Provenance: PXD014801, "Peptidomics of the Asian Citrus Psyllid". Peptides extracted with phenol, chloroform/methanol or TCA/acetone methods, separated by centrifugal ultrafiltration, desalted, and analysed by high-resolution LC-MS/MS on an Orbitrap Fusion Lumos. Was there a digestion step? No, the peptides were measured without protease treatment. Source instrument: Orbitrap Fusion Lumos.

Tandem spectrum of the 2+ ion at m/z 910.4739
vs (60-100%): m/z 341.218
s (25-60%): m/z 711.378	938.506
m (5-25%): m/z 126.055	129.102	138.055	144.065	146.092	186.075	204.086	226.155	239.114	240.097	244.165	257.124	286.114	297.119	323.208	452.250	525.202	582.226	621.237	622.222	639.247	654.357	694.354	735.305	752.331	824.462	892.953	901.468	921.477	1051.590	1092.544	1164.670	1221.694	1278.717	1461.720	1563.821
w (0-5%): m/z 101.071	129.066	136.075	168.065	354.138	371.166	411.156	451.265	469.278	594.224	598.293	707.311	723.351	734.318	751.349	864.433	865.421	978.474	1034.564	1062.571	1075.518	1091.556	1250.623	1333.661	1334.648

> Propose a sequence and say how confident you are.
1. QQGGGNGGLLNLGGQQPPK [firm, 99%]

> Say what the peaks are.
ion	m/z
a_1	101.071
y_1-H2O	129.102
y_2-H2O	226.155
b_2-H2O	239.114
b_2-NH3	240.097
y_2	244.165
b_2	257.124
int(GGGN)	286.114
b_3-NH3	297.119
y_3-H2O	323.208
y_3	341.218
b_4-NH3	354.138
b_4	371.166
y_4-H2O	451.265
y_4-NH3	452.250
y_4	469.278
b_6-NH3	525.202
b_7-NH3	582.226
b_8-NH3	639.247
y_6	654.357
y_7-NH3	694.354
y_7	711.378
b_9-H2O	751.349
b_9-NH3	752.331
y_8	824.462
b_10-H2O	864.433
b_10-NH3	865.421
p-H2O++	901.468
y_9-NH3	921.477
y_9	938.506
b_11-H2O	978.474
y_10-NH3	1034.564
y_10	1051.590
b_12-H2O	1091.556
b_12-NH3	1092.544
y_11	1164.670
y_12	1221.694
y_13	1278.717
b_15-H2O	1333.661
b_15-NH3	1334.648
b_16-H2O	1461.720
y_17	1563.821

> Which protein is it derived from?
Carboxylesterase 1E (LOC103512332, A0A3Q0IZK8), residues 749 to 767.